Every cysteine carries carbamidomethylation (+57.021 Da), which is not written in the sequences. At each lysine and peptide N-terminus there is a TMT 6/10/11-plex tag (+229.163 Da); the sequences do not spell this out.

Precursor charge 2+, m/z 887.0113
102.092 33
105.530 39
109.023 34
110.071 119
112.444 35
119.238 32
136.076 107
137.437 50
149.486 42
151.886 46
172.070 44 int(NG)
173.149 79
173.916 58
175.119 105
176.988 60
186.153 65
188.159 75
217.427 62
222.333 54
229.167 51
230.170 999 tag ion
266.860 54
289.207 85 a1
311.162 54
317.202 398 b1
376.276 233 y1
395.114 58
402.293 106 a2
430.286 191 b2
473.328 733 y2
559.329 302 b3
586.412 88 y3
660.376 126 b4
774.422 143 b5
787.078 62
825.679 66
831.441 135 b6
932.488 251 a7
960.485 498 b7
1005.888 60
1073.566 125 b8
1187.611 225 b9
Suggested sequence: SLETNGEINLPK (prob. 99%)
Share of listed intensity explained: 76%
Bonds covered: 11 of 11
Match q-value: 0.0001
Source protein: E3 ubiquitin-protein ligase RNF213 (RNF213, Q63HN8)
Position in protein: 4842-4853
Taxon: Homo sapiens

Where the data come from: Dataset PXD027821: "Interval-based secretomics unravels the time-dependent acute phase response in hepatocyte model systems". Derived from Homo sapiens. Conditions of this sample: material: secretome (cell culture supernatant). Enzymatic digestion was performed using trypsin. Note that the instrument was Q Exactive.